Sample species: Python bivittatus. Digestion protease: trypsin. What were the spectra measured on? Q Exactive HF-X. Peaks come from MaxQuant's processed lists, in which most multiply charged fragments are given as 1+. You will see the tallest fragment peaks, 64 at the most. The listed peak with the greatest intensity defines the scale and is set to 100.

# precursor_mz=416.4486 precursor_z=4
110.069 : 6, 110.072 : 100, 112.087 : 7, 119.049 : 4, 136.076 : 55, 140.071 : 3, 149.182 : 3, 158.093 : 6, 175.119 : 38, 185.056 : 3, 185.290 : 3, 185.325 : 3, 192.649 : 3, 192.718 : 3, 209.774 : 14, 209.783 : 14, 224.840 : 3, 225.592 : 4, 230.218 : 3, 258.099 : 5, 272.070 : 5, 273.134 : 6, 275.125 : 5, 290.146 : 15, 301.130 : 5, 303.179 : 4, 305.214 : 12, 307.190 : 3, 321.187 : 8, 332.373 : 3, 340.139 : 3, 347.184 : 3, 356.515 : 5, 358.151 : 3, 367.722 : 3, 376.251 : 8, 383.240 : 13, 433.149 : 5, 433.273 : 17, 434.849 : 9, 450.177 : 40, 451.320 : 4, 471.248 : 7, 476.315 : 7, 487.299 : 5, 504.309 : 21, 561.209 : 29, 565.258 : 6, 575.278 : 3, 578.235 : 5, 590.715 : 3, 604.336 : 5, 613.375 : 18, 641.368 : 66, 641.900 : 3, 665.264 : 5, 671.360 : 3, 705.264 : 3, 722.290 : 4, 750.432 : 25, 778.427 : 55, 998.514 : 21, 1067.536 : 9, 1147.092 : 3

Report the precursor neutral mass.
(m/z − 1.00728) × 4 = 1661.765 Da.

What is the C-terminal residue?
Arginine, R.

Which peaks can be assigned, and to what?
y1 +R 175.119, y2 +D 290.146, y3 +C(cam) 450.177, y3²⁺ 225.592, y4 +Q 578.235, y5 +S 665.264, y6 +G 722.290, b1 +(tmtpro)-A 376.251, b2 +G 433.273, b3 +A 504.309, b4 +H 641.368, b4²⁺ 321.187, b5 +H 778.427, b6²⁺ +Y 471.248, b7 +G 998.514, y1-NH3 158.093, y3-NH3 433.149, y4-NH3 561.209, y6-NH3 705.264, b8-H2O 1067.536, a3 476.315, a4 613.375, a5 750.432, internal HY-CO 273.134, internal HH 275.125, internal HY 301.130, internal HYG 358.151, imm. H 110.072, imm. R-NH3 112.087, imm. Y 136.076, cleaved tag 305.214

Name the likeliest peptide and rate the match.
(tmtpro)-AGAHHYGSQC(cam)DR
Assignment confidence: almost certain

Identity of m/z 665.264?
m/z 665.264 represents y5, namely the last 5 residues (SQCDR), charge 1+.

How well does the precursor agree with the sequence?
The calculated m/z is 416.4486, so the error is 0.0 ppm.

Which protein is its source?
NADH dehydrogenase [ubiquinone] 1 alpha subcomplex subunit 8 (NDUFA8, A0A9F2RB69), residues 20 to 31.